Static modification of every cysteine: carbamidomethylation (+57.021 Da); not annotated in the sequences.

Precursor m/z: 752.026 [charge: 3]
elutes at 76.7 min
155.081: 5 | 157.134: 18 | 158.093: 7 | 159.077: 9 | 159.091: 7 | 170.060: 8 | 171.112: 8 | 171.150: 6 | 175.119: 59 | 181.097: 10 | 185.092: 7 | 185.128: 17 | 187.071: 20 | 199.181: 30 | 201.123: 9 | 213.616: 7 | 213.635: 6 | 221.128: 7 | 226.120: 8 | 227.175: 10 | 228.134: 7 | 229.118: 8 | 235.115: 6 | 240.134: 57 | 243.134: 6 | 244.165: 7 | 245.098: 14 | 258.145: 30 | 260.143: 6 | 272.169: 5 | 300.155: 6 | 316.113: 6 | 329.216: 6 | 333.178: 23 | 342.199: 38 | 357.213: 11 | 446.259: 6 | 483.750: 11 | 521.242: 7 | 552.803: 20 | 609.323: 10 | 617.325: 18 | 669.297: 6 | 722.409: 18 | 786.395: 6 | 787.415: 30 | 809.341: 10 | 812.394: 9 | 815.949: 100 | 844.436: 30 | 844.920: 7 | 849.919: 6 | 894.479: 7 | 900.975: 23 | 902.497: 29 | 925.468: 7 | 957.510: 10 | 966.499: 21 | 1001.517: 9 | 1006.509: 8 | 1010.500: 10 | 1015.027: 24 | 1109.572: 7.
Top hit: GTVVIGEGEMDEAPM[Oxidation]LYIGEK
Est. probability: 0.90
Mods: oxidation on M15 | Monoisotopic mass: 2253.0545 Da | Cleavages seen: 8 of 20 | Measured neutral mass: 2253.056 Da | Stretches of unproven order: G1-T2, I5-A13, P14-M15, G19-K21
Peak labels: 333.178 [y3] | 446.259 [y4] | 609.323 [y5] | 722.409 [y6] | 966.499 [y8] | 483.750 [y8^2] | 159.077 [b2] | 258.145 [b3] | 357.213 [b4] | 902.497 [y8-64] | 240.134 [b3-18] | 329.216 [a4] | 300.155 [int(IGE)] | 316.113 [int(EGE)] | 521.242 [int(PM[Oxidation]LY)]

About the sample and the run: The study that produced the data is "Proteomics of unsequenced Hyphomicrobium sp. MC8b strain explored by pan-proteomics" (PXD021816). The analysed material came from Hyphomicrobium sp. MC8b. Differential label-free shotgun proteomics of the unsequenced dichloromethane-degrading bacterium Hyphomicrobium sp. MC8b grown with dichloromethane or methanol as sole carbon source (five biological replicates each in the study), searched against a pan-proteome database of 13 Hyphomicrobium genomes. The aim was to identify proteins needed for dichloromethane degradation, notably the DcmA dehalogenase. Experimental condition: strain: MC8b; material: cells; medium: mineral minimal medium; time: exponential phase; genome: PRJEB40967. Protease for the digest: trypsin. Source instrument: Q Exactive HF.